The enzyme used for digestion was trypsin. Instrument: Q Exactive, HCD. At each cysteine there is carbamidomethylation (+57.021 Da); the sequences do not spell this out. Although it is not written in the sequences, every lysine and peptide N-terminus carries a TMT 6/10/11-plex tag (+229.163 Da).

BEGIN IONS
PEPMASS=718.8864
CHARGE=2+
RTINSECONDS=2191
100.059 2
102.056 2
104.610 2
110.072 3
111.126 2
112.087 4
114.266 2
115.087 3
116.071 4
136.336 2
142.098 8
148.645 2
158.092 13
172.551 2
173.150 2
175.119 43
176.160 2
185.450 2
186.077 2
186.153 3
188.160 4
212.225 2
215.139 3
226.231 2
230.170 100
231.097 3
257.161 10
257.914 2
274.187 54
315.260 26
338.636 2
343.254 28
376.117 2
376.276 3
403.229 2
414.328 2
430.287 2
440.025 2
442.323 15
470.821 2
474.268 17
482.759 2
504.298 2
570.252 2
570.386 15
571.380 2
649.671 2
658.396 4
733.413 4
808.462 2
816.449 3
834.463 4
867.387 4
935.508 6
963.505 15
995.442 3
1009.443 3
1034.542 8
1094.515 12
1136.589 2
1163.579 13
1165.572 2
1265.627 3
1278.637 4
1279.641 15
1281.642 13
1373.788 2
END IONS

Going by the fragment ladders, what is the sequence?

The precursor has m/z 718.8864 and charge 2+, which gives a neutral mass of 1435.758 Da.

Beginning at water plus a proton (19.018), read the y ions from the C-terminus:
y1 175.119: +156.101 = R
y2 274.187: +99.068 = V
y3 403.229: +129.042 = E
y4 474.268: +71.039 = A
y? 867.387: +393.119 = residues not identified by this step
y? 995.442: +128.055 = Q
y? 1094.515: +99.073 = V
Difference between MH+ and the last y ion: 342.25 = L/I with the terminal +229.16

The b ladder begins at 1.007 (a proton) and is read from the N-terminus:
b1 343.254: +342.247 = L/I with the terminal +229.16
b2 442.323: +99.069 = V
b3 570.386: +128.063 = Q
b4 733.413: +163.027 = M(+31.99)
b5 834.463: +101.050 = T
b6 963.505: +129.042 = E
b7 1034.542: +71.037 = A
b8 1163.579: +129.037 = E
MH+ less water exceeds the last b ion by 255.18, corresponding to a gap consistent with R + V

The match is IVQM[Dioxidation]TEAEVR (calculated mass 1435.754 Da). The masses do not tell L from I, so that choice is not read from the ladders.

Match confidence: 90%
What each peak is:
175.119 → y1 +R
274.187 → y2 +V
403.229 → y3 +E
474.268 → y4 +A
867.387 → y7 +M[Dioxidation]TE
995.442 → y8 +Q
1094.515 → y9 +V
343.254 → b1 +I
442.323 → b2 +V
570.386 → b3 +Q
733.413 → b4 +M[Dioxidation]
834.463 → b5 +T
963.505 → b6 +E
1034.542 → b7 +A
1163.579 → b8 +E
158.092 → y1-17
257.161 → y2-17
816.449 → b5-18
315.260 → a1
414.328 → a2
935.508 → a6
231.097 → internal TE
102.056 → immonium E
112.087 → immonium R-17
230.170 → tag ion